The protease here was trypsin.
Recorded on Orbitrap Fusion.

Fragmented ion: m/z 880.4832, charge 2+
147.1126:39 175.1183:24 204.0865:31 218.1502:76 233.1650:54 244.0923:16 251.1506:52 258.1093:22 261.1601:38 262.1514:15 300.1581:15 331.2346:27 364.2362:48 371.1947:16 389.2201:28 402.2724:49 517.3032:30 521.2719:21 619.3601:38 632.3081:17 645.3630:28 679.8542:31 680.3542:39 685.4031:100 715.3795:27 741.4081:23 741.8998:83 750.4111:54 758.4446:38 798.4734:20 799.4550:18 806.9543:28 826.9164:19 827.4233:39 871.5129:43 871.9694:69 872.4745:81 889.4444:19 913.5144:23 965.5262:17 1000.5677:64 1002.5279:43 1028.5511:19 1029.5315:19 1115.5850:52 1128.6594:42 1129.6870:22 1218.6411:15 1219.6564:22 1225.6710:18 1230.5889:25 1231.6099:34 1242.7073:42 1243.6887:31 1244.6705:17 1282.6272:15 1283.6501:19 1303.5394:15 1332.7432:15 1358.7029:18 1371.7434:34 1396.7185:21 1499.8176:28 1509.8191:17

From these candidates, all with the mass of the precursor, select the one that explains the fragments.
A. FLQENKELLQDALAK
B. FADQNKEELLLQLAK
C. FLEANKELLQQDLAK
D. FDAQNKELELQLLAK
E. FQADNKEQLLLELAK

A

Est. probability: 99%
Assigned peaks: y1 +K = 147.1126, y2 +A = 218.1502, y3 +L = 331.2346, y4 +A = 402.2724, y5 +D = 517.3032, y6 +Q = 645.3630, y7 +L = 758.4446, y8 +L = 871.5129, y9 +E = 1000.5677, y10 +K = 1128.6594, y11 +N = 1242.7073, y12 +E = 1371.7434, y13 +Q = 1499.8176, y13++ = 750.4111, y14++ +L = 806.9543, b2 +FL = 261.1601, b3 +Q = 389.2201, b5 +EN = 632.3081, b7 +KE = 889.4444, b8 +L = 1002.5279, b10 +LQ = 1243.6887, b11 +D = 1358.7029, b11++ = 679.8542, b12++ +A = 715.3795, y7-NH3 = 741.4081, y13-NH3++ = 741.8998, b10-H2O = 1225.6710, a2 = 233.1650, p-NH3++ = 871.9694, EN internal = 244.0923, QE internal = 258.1093, DAL internal = 300.1581, LQE internal = 371.1947, b11++ isotope = 680.3542, p-NH3++ isotope = 872.4745